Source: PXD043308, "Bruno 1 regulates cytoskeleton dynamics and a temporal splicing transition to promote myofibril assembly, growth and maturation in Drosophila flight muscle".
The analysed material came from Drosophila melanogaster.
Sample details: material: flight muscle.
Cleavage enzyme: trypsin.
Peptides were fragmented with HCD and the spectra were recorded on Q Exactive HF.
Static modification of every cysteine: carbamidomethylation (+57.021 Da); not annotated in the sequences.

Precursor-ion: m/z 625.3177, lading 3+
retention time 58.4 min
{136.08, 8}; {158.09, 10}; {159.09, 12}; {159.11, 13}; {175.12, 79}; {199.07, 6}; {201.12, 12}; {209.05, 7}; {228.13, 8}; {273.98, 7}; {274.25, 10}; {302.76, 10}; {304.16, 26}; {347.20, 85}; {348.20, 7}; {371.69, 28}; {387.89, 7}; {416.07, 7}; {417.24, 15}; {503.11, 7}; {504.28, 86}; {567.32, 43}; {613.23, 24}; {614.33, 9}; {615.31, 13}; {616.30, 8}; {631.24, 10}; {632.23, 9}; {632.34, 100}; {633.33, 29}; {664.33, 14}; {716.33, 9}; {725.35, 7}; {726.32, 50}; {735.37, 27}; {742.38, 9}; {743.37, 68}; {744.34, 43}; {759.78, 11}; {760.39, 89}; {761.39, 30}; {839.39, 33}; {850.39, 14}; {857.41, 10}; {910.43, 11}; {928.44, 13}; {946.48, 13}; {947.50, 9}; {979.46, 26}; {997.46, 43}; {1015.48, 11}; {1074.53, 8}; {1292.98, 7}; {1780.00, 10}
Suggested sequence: ESNYHLLASVQQSIER (confidence 99%)
Elemental formula: C80H128N24O28; Intensity explained: 65%; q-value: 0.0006; Protein: Glutamate dehydrogenase, mitochondrial (Gdh, P54385); Precursor neutral mass: 1872.931 Da; Residues whose order the peaks leave open: E1-H5
Assigned peaks: Imm-Y 136.08 | y1-NH3 158.09 | y1 175.12 | b2-H2O 199.07 | int(SI) 201.12 | y2 304.16 | y6-H2O^2 371.69 | y3 417.24 | y4 504.28 | b5-H2O 613.23 | y5-H2O 614.33 | y5-NH3 615.31 | b5 631.24 | y5 632.34 | a6 716.33 | b6-H2O 726.32 | y6-H2O 742.38 | y6-NH3 743.37 | b6 744.34 | y6 760.39 | b7-H2O 839.39 | b7 857.41 | b8-H2O 910.43 | b8 928.44 | b9-H2O 997.46 | b9 1015.48